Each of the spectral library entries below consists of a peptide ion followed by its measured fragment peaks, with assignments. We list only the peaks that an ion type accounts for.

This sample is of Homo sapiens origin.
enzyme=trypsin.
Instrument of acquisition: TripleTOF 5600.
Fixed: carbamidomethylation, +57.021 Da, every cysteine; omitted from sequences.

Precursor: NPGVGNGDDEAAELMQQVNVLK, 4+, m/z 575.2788
368.19/36% [b4+]
425.21/37% [b5+]
473.30/54% [y4+]
539.25/45% [b6+]
572.39/50% [y5+]
596.27/55% [b7+]
694.27/36% [b8-NH3+]
711.31/41% [b8+]
811.48/100% [y7-NH3+]
826.33/41% [b9+]
828.50/78% [y7+]
955.37/51% [b10+]
959.53/42% [y8+]
ID confidence: confident

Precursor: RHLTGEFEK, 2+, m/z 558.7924
110.07/20% [immonium H]
130.08/54% [y1-NH3+]
258.14/36% [y2-H2O+]
276.15/33% [y2+]
294.17/16% [b2+]
347.69/35% [b6++]
407.25/29% [b3+]
421.22/30% [b7++]
423.22/20% [y3+]
477.22/13% [b8-NH3++]
508.30/41% [b4+]
694.37/100% [b6+]
710.34/21% [y6+]
823.43/13% [y7+]
841.44/54% [b7+]
952.45/29% [b8-H2O+]
960.48/45% [y8+]
970.49/99% [b8+]
ID confidence: confident